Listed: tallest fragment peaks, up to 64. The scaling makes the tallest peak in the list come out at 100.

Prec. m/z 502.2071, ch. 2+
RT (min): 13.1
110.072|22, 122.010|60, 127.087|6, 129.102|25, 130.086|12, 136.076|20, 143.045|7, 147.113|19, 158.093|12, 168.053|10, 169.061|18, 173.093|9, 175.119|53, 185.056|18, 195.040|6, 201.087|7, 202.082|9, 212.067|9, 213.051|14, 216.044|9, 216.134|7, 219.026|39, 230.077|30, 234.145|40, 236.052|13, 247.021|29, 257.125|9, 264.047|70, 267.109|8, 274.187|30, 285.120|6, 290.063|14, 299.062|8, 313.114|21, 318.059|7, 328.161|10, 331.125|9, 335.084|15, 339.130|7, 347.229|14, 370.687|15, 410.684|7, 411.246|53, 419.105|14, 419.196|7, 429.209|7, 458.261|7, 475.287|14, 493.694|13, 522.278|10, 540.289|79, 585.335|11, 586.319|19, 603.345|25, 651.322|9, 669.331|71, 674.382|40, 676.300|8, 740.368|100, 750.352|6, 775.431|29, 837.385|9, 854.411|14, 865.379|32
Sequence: C[Methylthio]NAEEHVR - very high
PTMs: methylthio (MMTS) blocking on C1
Formula: C38H62N14O14S2
Matched intensity: 54%
Protein match: Lysosome-associated membrane glycoprotein 1 (LAMP1, P11279)
Precursor neutral mass: 1002.400 Da
Assignments:
740.368,y6
540.289,y4
669.331,y5
264.047,b2
122.010,a1
411.246,y3
175.119,y1
274.187,y2
247.021,b2-NH3
110.072,imm H
335.084,b3
370.687,y6²⁺
854.411,y7
236.052,a2
493.694,prec-NH3²⁺
158.093,y1-NH3
522.278,y4-H2O
651.322,y5-H2O
173.093,int AE-CO
837.385,y7-NH3
267.109,int EH
201.087,int AE
318.059,b3-NH3
419.196,y7-NH3²⁺

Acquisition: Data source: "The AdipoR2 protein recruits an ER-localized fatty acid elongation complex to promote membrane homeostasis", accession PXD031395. Species listed for the study: Caenorhabditis elegans and Homo sapiens. Conditions of this sample: strain: HEK293; material: cells; genotype: HA::AdipoR2 stable expression; extract: anti-HA immunoprecipitate; method: Q Exactive HF, HCD. Peptides were produced with trypsin as the protease. Fragmentation: HCD.